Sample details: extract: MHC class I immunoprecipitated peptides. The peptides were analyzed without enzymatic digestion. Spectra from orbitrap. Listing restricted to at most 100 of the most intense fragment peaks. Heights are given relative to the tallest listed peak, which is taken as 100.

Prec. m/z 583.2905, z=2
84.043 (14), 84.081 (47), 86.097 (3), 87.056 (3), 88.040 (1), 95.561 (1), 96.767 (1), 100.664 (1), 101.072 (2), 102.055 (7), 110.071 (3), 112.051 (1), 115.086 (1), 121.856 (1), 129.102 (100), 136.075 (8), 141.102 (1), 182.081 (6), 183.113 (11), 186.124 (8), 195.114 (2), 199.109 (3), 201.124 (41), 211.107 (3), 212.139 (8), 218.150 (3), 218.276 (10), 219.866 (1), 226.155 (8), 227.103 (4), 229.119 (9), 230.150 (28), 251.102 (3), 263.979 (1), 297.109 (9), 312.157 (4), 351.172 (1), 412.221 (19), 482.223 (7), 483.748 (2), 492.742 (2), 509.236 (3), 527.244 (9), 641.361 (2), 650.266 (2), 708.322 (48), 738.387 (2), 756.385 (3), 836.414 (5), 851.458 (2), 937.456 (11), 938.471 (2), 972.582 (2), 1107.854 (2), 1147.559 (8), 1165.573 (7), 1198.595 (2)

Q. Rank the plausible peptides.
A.
#1 EVTKPEGKDY: almost certain, 99%

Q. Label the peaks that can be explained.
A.
182.081	y_1
297.109	y_2
482.223	y_4
708.322	y_6
836.414	y_7
937.456	y_8
229.119	b_2
211.107	b_2-H2O
312.157	b_3-H2O
851.458	b_8-H2O
483.748	b_9-H2O 2+
102.055	a_1
201.124	a_2
1165.573	parent
412.221	int KPEG
527.244	int PEGKD
84.043	immonium E-H2O
84.081	immonium K-NH3
88.040	immonium D
136.075	immonium Y

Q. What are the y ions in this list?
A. y1, y2, y4, y6, y7 and y8.